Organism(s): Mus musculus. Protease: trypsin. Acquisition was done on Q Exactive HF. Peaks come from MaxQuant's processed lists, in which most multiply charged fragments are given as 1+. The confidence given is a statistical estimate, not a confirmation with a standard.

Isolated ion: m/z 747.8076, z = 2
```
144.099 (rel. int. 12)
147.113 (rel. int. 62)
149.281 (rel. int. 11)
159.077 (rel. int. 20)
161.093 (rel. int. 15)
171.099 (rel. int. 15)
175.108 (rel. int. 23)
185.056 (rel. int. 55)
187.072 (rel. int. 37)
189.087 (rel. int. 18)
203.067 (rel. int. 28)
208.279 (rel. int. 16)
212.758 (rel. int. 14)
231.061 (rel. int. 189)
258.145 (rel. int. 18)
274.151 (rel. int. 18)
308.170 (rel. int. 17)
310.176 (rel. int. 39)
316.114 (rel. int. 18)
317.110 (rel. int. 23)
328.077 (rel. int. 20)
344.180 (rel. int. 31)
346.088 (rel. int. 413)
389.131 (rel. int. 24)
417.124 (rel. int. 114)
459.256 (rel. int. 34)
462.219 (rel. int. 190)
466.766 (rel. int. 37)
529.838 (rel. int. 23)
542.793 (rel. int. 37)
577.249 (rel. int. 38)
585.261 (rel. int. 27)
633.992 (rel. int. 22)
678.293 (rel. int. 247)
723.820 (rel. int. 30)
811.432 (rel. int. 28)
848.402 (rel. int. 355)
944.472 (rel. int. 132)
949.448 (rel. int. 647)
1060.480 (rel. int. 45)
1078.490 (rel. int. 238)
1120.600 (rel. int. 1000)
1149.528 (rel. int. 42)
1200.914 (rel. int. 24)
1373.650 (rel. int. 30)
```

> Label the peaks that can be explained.
949.448 (y9); 346.088 (b3); 848.402 (y8); 678.293 (y6); 1078.490 (y10); 462.219 (y4); 231.061 (b2); 417.124 (b4); 147.113 (y1); 1060.480 (y10-18); 1149.528 (y11); 577.249 (y5); 187.072 (DA internal); 203.067 (a2); 389.131 (a4); 328.077 (b3-18); 159.077 (TG internal); 316.114 (DAE internal); 258.145 (y2-18)

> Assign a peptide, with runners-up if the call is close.
DDDAETGLTDGEEK - 0.99

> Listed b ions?
b2, b3 and b4.